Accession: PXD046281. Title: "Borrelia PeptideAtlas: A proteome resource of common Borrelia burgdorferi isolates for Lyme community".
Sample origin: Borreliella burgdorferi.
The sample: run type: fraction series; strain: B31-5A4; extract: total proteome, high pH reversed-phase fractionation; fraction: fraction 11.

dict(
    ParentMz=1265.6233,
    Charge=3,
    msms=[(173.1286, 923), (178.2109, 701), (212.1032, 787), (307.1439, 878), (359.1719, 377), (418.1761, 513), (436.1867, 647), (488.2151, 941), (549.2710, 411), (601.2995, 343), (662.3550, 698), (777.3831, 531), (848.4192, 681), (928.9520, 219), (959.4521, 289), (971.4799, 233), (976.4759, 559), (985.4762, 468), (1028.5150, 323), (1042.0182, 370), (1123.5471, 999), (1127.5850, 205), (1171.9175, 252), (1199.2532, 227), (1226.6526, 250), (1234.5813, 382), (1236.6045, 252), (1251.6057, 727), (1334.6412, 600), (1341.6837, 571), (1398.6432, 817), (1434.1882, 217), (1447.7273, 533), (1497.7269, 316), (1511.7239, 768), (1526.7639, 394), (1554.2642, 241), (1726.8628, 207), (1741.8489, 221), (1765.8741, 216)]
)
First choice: SIPNFEIQELRVDGGASQNNLLM[+15.9949]QFQADLLEC[+57.0215]K with an M+1 precursor, probability 0.50; else SIPNFEIQELRVDGGASQNN[+0.9840]LLM[+15.9949]QFQADLLEC[+57.0215]K, probability 0.30; else SIPNFEIQELRVDGGASQN[+0.9840]NLLM[+15.9949]QFQADLLEC[+57.0215]K, probability 0.10
Fragment annotation (best match):
ion	m/z
a2	173.1286
internal PN	212.1032
y2	307.1439
internal PNF	359.1719
y3-H2O	418.1761
y3	436.1867
internal PNFE	488.2151
y4	549.2710
internal PNFEI	601.2995
y5	662.3550
y6	777.3831
y7	848.4192
y8-NH3	959.4521
b18^2	971.4799
y8	976.4759
b19^2	1028.5150
y9	1123.5471
y10-NH3	1234.5813
y10	1251.6057
y11-CH4SO	1334.6412
y11	1398.6432
y12-CH4SO	1447.7273
y12	1511.7239